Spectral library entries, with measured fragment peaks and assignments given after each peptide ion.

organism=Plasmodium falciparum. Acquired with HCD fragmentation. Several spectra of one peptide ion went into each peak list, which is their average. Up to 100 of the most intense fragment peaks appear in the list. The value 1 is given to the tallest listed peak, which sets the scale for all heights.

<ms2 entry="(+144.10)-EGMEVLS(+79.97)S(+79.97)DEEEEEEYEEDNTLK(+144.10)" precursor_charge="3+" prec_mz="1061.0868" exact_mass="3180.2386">
<mzs>102.055 104.053 110.071 130.050 136.076 145.109 155.082 173.502 181.098 183.150 201.124 212.067 212.104 213.089 216.099 217.083 226.083 226.120 228.135 229.094 230.078 231.098 233.114 238.120 241.083 244.094 245.079 258.195 259.094 265.119 267.147 269.126 283.142 291.216 293.115 295.141 313.115 315.150 331.126 340.162 343.143 352.115 358.162 359.140 366.178 370.125 388.139 403.713 404.301 414.162 432.223 438.285 462.216 467.742 472.217 477.319 490.194 503.262 505.349 519.293 549.318 590.329 591.260 602.367 603.278 614.245 619.394 640.260 657.789 662.335 664.346 690.328 703.412 706.776 734.420 735.379 736.391 743.351 756.247 803.415 806.423 814.388 845.444 863.453 934.488 935.478 963.946 974.497 975.482 992.506 1005.518 1056.481 1119.565 1120.552 1155.571 1157.539 1171.598 1185.527 1314.570 1443.614</mzs>
<intensities>0.224 0.098 0.091 0.068 0.473 0.229 0.175 0.094 0.098 0.116 0.096 0.078 0.419 0.121 0.069 0.093 0.093 0.107 0.091 0.124 0.115 0.141 0.102 0.094 0.429 0.106 0.107 0.100 0.447 0.084 0.138 0.087 0.089 1.000 0.102 0.085 0.068 0.069 0.099 0.082 0.086 0.075 0.089 0.099 0.087 0.109 0.102 0.106 0.305 0.129 0.184 0.080 0.118 0.153 0.074 0.074 0.153 0.097 0.178 0.068 0.093 0.241 0.507 0.070 0.131 0.083 0.217 0.130 0.144 0.099 0.357 0.663 0.204 0.073 0.213 0.265 0.130 0.098 0.119 0.398 0.202 0.069 0.072 0.530 0.165 0.093 0.070 0.109 0.071 0.252 0.086 0.145 0.098 0.080 0.199 0.070 0.069 0.094 0.118 0.088</intensities>
<ann>"E immonium" "M immonium" "" "" "Y immonium" "tag ion" "" "" "" "" "" "" "" "" "" "" "" "" "" "" "" "" "" "" "" "" "" "" "" "" "" "" "" "y(1)" "" "" "int. DNT-H2O" "" "int. DNT" "" "" "" "" "" "" "int. EEE-H2O" "int. EEE" "" "y(2)" "" "" "" "b(3)" "" "" "" "" "" "y(3)" "" "" "" "b(4)" "y(4)-NH3" "" "" "y(4)" "" "" "a(5)" "" "b(5)" "" "" "y(5)" "" "" "" "" "b(6)" "" "" "" "" "" "" "" "y(7)-H2O" "y(7)-NH3" "y(7)" "" "" "" "" "y(8)" "" "" "" "" ""</ann>
</ms2>
Conf.: confident, 98%

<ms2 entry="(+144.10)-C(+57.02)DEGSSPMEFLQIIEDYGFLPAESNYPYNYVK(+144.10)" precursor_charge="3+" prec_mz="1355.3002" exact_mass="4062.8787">
<mzs>136.076 141.102 169.097 173.118 173.514 173.523 175.108 184.073 202.714 208.829 229.155 233.129 242.150 261.160 287.562 288.192 289.154 291.216 298.140 336.120 342.879 358.143 358.163 368.162 369.213 373.191 375.167 389.220 390.130 390.285 390.983 391.052 413.207 421.246 424.998 425.050 425.086 425.115 439.255 445.173 447.152 498.326 499.215 525.305 534.427 538.231 545.318 549.211 553.349 569.218 595.499 599.305 606.234 617.114 621.359 642.753 647.286 660.315 662.279 667.393 675.249 693.264 699.296 702.383 732.274 746.358 762.283 780.298 794.892 814.474 819.869 851.938 927.509 939.227 975.942 979.443 1008.386 1037.440 1068.163 1090.577 1137.431 1169.327 1198.866 1227.636 1246.587 1284.503 1291.659 1397.588 1398.619 1502.386 1515.980 1525.654 1527.652 1528.667 1585.116 1588.776 1589.789 1644.265 1854.654 1950.923</mzs>
<intensities>0.241 0.094 0.143 0.116 0.196 0.284 0.130 0.093 0.094 0.083 0.249 0.090 0.246 0.134 0.084 0.139 0.081 0.500 0.179 0.093 0.097 0.152 0.172 0.133 0.106 0.094 0.174 0.137 0.082 0.386 0.095 0.087 0.092 0.158 0.097 0.114 0.141 0.123 0.141 0.127 0.118 0.098 0.196 0.179 0.082 0.109 0.087 0.162 0.184 0.351 0.081 0.158 0.119 0.092 0.083 0.530 0.096 0.084 0.242 0.135 0.097 0.248 0.309 0.099 0.098 0.138 0.400 0.644 0.262 0.098 0.365 0.089 1.000 0.087 0.084 0.085 0.178 0.083 0.084 0.168 0.396 0.089 0.085 0.085 0.111 0.223 0.119 0.183 0.110 0.082 0.083 0.104 0.087 0.108 0.086 0.142 0.175 0.095 0.090 0.085</intensities>
<ann>"Y immonium" "" "" "" "" "" "" "" "" "" "" "" "" "" "" "" "" "y(1)" "int. PAE" "int. DYG" "" "int. PME" "int. IED" "int. YGF" "" "" "int. NYP" "int. FLQ" "" "y(2)" "" "" "" "" "" "" "" "" "" "int. SPME" "" "" "int. PAESN" "" "" "int. NYPY" "" "b(3)" "y(3)" "" "" "" "b(4)" "" "" "" "" "" "int. PAESNY" "y(4)" "b(5)-H2O" "b(5)" "" "" "" "int. PMEFLQ" "b(6)-H2O" "b(6)" "y(12)++" "" "" "" "y(6)" "" "" "" "b(8)" "" "" "y(7)" "b(9)" "" "" "" "" "b(10)" "y(9)" "b(11)" "" "" "" "b(12)" "" "" "" "y(12)" "y(12) iso1" "" "" ""</ann>
</ms2>
Conf.: confident, 99%

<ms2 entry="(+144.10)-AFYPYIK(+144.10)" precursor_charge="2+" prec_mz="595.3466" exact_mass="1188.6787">
<mzs>136.076 141.102 143.103 145.109 169.133 175.119 183.113 188.151 197.129 201.124 216.146 226.118 228.134 228.182 230.198 233.129 246.194 261.123 289.212 291.215 301.200 335.220 363.215 374.208 402.248 402.297 404.299 414.284 498.284 501.317 506.307 509.278 520.314 526.278 567.363 577.346 623.330 662.413 663.415 664.416 758.405 786.397 827.480 974.548 1045.584</mzs>
<intensities>0.098 0.013 0.012 0.189 0.022 0.032 0.016 0.084 0.013 0.017 0.165 0.014 0.017 0.031 0.023 0.058 0.035 0.080 0.021 0.664 0.034 0.044 0.225 0.018 0.023 0.018 0.437 0.013 0.304 0.032 0.013 0.015 0.043 0.219 0.162 0.018 0.016 0.024 0.034 1.000 0.015 0.036 0.156 0.079 0.134</intensities>
<ann>"Y immonium" "" "" "tag ion" "" "" "" "a(1)" "" "" "b(1)" "" "" "" "" "int. YP-CO" "" "int. YP" "" "y(1)" "" "a(2)" "b(2)" "int. PYI" "" "" "y(2)" "" "a(3)" "" "" "" "" "b(3)" "y(3)" "" "b(4)" "" "" "y(4)" "a(5)" "b(5)" "y(5)" "y(6)" ""</ann>
</ms2>
Conf.: confident, 99%

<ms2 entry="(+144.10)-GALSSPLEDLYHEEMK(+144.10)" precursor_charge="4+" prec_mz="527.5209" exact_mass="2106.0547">
<mzs>102.055 104.053 110.072 129.103 136.076 145.108 147.113 156.078 157.098 159.092 165.056 166.087 171.102 173.128 175.119 182.082 183.150 199.072 201.124 202.130 207.124 208.109 211.145 215.140 217.083 227.067 228.182 229.119 230.199 239.115 243.135 245.078 245.173 249.161 258.146 258.195 259.154 262.652 267.110 271.658 273.136 273.169 284.104 291.216 297.181 301.131 319.250 320.185 340.152 340.187 348.239 358.162 358.258 378.142 378.248 386.253 388.269 390.284 391.194 396.153 402.247 404.301 405.259 409.205 420.258 422.257 430.173 435.270 438.285 445.290 454.277 455.218 455.275 473.286 490.737 512.296 524.297 530.310 532.324 533.289 540.302 542.308 547.277 551.300 560.319 575.296 604.792 658.285 660.308 660.812 662.333 669.314 680.343 706.361 725.856 726.360 774.886 787.331 817.402 980.466</mzs>
<intensities>0.151 0.049 0.668 0.185 0.730 0.259 0.056 0.162 0.097 0.087 0.042 0.117 0.184 0.067 0.121 0.086 0.444 0.050 0.148 0.110 0.164 0.055 0.177 0.102 0.050 0.076 0.070 0.083 0.053 0.049 0.086 0.259 0.138 0.050 0.047 0.071 0.048 0.070 0.130 0.049 0.068 0.515 0.049 1.000 0.196 0.183 0.055 0.050 0.047 0.075 0.084 0.316 0.343 0.053 0.046 0.704 0.089 0.051 0.054 0.050 0.073 0.130 0.063 0.616 0.076 0.432 0.046 0.087 0.117 0.045 0.042 0.110 0.634 0.211 0.173 0.069 0.298 0.054 0.082 0.146 0.059 0.738 0.096 0.355 0.452 0.096 0.132 0.059 0.140 0.143 0.219 0.190 0.551 0.092 0.113 0.135 0.045 0.044 0.354 0.120</intensities>
<ann>"E immonium" "M immonium" "H immonium" "" "Y immonium" "tag ion" "" "" "" "" "" "" "" "int. LS-CO" "" "" "int. PL-CO" "" "int. LS" "b(1)" "" "" "int. PL" "int. LE-CO" "int. ED-CO" "int. ED-H2O" "" "int. DL" "" "int. HE-CO" "int. LE" "int. ED" "a(2)" "" "" "" "" "" "int. HE" "" "y(5)+++" "b(2)" "" "y(1)" "" "int. YH" "" "" "int. LED-H2O" "int. PLE" "" "int. LED" "a(3)" "int. HEE-H2O" "" "b(3)" "" "" "" "int. HEE" "" "" "" "y(5)++" "" "y(2)" "int. YHE" "" "" "a(4)" "" "int. PLED" "b(4)-H2O" "b(4)" "y(6)++" "" "" "" "a(5)" "y(3)-H2O" "" "b(5)-H2O" "y(7)++" "y(3)" "b(5)" "" "y(8)++" "" "y(9)-H2O++" "y(9)-H2O++ iso1" "y(4)-H2O" "y(9)++" "y(4)" "" "y(10)++" "y(10)++ iso1" "" "" "y(5)" "y(6)"</ann>
</ms2>
Conf.: confident, 99%

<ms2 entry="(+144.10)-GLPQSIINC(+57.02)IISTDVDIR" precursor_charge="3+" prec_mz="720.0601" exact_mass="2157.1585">
<mzs>110.071 130.065 132.077 133.043 136.076 143.118 145.108 158.093 159.092 171.113 173.129 173.520 175.108 175.119 183.149 184.073 186.124 187.108 188.151 199.180 201.124 211.144 212.103 215.139 226.119 228.134 229.118 230.198 243.135 246.127 258.194 262.119 271.178 275.082 286.140 288.203 291.215 297.156 305.178 314.184 315.215 342.130 356.728 361.720 363.216 370.726 388.166 403.231 404.300 408.223 417.245 426.235 427.267 482.290 502.299 510.284 514.312 518.800 540.328 553.790 564.305 573.336 576.276 592.380 609.348 617.326 625.311 627.356 702.384 708.348 712.451 718.372 722.434 726.356 740.442 743.376 763.412 772.392 789.411 805.405 816.442 839.442 853.531 856.459 889.482 896.466 904.490 918.490 958.476 967.579 985.500 1002.525 1009.554 1031.576 1036.593 1127.598 1132.564 1149.587 1191.609 1305.646</mzs>
<intensities>0.108 0.047 0.045 0.059 0.333 0.052 0.130 0.048 0.193 0.044 0.051 0.110 0.132 0.430 0.190 0.156 0.054 0.045 0.046 0.060 0.114 0.100 0.053 0.081 0.054 0.100 0.067 0.047 0.058 0.074 0.063 0.168 0.078 0.115 0.053 1.000 0.341 0.109 0.173 0.087 0.183 0.247 0.051 0.126 0.075 0.071 0.107 0.049 0.127 0.057 0.068 0.046 0.056 0.042 0.158 0.103 0.075 0.122 0.208 0.042 0.266 0.137 0.051 0.131 0.356 0.072 0.328 0.269 0.182 0.186 0.071 0.155 0.295 0.286 0.330 0.167 0.065 0.104 0.664 0.578 0.219 0.114 0.202 0.233 0.098 0.703 0.189 0.662 0.046 0.088 0.266 0.256 0.114 0.132 0.109 0.080 0.059 0.182 0.065 0.080</intensities>
<ann>"" "" "" "C(cam) immonium" "" "" "tag ion" "y(1)-NH3" "" "" "" "" "" "y(1)" "" "" "" "" "" "" "" "" "" "" "" "" "" "" "" "" "" "" "y(2)-NH3" "" "" "y(2)" "" "" "" "" "b(2)" "" "" "" "" "" "int. INC(+57.02)" "y(3)" "" "" "" "int. LPQS" "" "" "y(4)" "" "" "" "b(4)" "" "" "" "" "" "b(5)-H2O" "y(5)" "" "b(5)" "" "" "a(6)" "y(6)" "b(6)-H2O" "" "b(6)" "" "" "" "" "y(7)" "" "" "b(7)" "" "" "" "" "y(8)" "" "b(8)" "" "" "" "y(9)" "" "b(9)" "" "" "y(10)" "y(11)"</ann>
</ms2>
Conf.: confident, 99%